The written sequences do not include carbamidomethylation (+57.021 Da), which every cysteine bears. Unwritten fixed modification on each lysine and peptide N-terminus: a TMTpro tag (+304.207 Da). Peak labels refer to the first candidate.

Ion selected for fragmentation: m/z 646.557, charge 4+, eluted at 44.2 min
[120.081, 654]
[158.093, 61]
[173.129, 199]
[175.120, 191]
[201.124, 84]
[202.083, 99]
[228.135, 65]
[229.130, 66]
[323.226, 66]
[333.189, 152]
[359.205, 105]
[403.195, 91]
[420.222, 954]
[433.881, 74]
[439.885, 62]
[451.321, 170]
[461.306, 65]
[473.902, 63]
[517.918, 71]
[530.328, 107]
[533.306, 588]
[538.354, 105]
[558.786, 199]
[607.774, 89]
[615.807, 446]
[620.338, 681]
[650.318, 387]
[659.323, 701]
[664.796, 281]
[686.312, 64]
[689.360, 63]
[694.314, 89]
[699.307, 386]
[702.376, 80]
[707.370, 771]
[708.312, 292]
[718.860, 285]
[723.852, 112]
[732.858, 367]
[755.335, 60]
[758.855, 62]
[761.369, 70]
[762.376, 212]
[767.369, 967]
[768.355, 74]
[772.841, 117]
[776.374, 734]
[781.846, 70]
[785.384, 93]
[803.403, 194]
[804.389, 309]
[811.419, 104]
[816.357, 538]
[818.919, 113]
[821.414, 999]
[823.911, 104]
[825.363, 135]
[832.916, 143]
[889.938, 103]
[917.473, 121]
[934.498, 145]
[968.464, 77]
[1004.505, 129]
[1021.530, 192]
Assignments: y1 = 175.120 | y3 = 333.189 | y4 = 420.222 | y5 = 533.306 | y6 = 620.338 | y7 = 707.370 | y8 = 821.414 | y9 = 934.498 | y10 = 1021.530 | b2 = 461.306 | b8(2+) = 607.774 | b9(2+) = 664.796 | b10(2+) = 708.312 | b11(2+) = 781.846 | b12(2+) = 825.363 | y1-17 = 158.093 | y2-17 = 229.130 | y4-17 = 403.195 | y7-18 = 689.360 | y8-18 = 803.403 | y8-17 = 804.389 | y9-17 = 917.473 | y10-17 = 1004.505 | b3-98 = 530.328 | b5-98 = 702.376 | b8-98(2+) = 558.786 | b9-98(2+) = 615.807 | b10-98(2+) = 659.323 | b10-18(2+) = 699.307 | b11-98(2+) = 732.858 | b11-18(2+) = 772.841 | b12-98(2+) = 776.374 | b12-18(2+) = 816.357 | b13-98(2+) = 832.916 | b14-98(2+) = 889.938 | internal SL-28 = 173.129 | internal SL = 201.124 | internal NS = 202.083 | internal LN = 228.135 | imm(F) = 120.081
Best candidate: GVS(ph)GDREENSFSLNSSISSAR
Confidence: 99%
Mods: phosphorylation on S3
Bond coverage: 13 of 20
Source protein: Microtubule-associated protein 2 (Map2, P20357)
Protein's organism: Mus musculus
Order not shown by the fragments: G1-V2, S3-E8, S19-A20

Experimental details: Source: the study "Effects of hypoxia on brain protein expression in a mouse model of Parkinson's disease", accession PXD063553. The sample comes from Mus musculus. Digestion was done with trypsin. Spectra were acquired by HCD fragmentation.